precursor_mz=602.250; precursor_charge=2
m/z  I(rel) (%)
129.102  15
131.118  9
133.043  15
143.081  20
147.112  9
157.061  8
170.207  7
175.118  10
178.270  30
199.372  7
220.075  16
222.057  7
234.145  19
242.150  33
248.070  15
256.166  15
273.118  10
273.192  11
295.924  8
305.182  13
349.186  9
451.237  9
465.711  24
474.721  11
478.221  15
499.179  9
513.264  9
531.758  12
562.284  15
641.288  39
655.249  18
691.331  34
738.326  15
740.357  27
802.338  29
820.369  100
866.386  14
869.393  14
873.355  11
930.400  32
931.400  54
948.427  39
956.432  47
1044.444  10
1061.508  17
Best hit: C[Carbamidomethyl]SSEVYESSR
Conf.: 0.99
Modifications: carbamidomethylation on C1
Theoretical neutral mass: 1202.4874 Da
Intensity explained: 23%
Bond coverage: 7 of 9
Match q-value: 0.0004
Organism: Mus musculus
Order taken from the database: C1-S2
Fragment ions: 175.118 is y1 | 349.186 is y3 | 478.221 is y4 | 641.288 is y5 | 740.357 is y6 | 869.393 is y7 | 956.432 is y8 | 248.070 is b2 | 133.043 is a1 | 220.075 is a2
Likely interfering peptide: AALQEEEQASK (2+), giving 143.081 is b2 | 147.112 is y1 | 234.145 is y2 | 256.166 is b3 | 305.182 is y3 | 513.264 is b5 | 562.284 is y5 | 820.369 is y7 | 948.427 is y8 | 1061.508 is y9

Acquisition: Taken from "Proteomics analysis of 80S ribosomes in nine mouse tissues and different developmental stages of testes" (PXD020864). Biological source: Mus musculus. 80S monosomes isolated; proteins extracted in urea buffer, trypsin digested, desalted on tC18 Sep-Pak; nanoLC (Easy-nLC 1200, PepMap C18 trap and 25 cm analytical column) coupled to Orbitrap Fusion Lumos. Conditions of this sample: material: brain; time: adult; extract: 80S ribosome (monosome) proteins. Proteins were proteolysed with trypsin. Acquired on Orbitrap Fusion Lumos with HCD.